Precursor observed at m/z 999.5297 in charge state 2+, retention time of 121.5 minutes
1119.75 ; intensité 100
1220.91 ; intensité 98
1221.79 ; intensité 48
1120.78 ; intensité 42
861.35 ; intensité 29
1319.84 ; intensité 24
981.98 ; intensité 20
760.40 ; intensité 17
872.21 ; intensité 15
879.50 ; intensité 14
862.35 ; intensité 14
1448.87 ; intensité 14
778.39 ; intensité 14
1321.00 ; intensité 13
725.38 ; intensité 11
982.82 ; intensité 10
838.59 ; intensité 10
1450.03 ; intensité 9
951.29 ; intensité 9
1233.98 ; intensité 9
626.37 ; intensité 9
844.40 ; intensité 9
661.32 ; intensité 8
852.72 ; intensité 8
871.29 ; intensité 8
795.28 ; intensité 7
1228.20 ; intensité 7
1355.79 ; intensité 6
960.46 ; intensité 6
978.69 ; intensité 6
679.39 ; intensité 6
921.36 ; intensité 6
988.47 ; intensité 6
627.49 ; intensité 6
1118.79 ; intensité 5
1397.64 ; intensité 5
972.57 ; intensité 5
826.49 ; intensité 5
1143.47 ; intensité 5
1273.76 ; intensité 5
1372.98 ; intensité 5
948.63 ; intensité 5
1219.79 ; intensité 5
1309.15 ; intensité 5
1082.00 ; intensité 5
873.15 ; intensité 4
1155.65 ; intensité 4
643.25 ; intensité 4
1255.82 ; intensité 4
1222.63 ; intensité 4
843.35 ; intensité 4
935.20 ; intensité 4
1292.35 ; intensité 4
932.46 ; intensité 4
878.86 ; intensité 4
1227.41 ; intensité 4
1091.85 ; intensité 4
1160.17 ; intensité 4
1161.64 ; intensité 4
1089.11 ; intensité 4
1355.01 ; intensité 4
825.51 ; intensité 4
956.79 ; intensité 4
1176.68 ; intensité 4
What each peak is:
- y6, 626.37
- y7, 725.38
- y8, 838.59
- y11, 1119.75
- y12, 1220.91
- y13, 1319.84
- y14, 1448.87
- b6, 679.39
- b7, 778.39
- b8, 879.50
- b12, 1273.76
- b6-18, 661.32
- b7-18, 760.40
- b8-18, 861.35
- b8-18 M+1, 862.35
- y11 M+1, 1120.78
- y12 M+1, 1221.79
- y13 M+1, 1321.00
- y14 M+1, 1450.03
Top hit: FEDGTEVTPALLVESGVVK(+8) [0.99]
PTMs: a heavy SILAC label on K19
Elemental formula: C83[13C]6H144N18[15N]2O31
Monoisotopic mass: 1997.0448 Da
Precursor error: +0.0 ppm
Matched intensity: 65%
Neutral mass: 1997.045 Da
Order taken from the database: F1-T5, P9-L11, E14-K19

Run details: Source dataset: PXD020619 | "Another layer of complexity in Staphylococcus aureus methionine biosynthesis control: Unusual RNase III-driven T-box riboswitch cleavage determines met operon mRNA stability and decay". The sample was sourced from Staphylococcus aureus subsp. aureus str. Newman. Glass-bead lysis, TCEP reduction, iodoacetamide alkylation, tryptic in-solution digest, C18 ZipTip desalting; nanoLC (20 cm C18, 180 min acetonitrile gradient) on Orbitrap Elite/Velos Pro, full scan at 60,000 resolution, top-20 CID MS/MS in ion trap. Protein cleavage by trypsin. Peptide fragmentation: CID. Fragment tolerance: 0.5 m/z.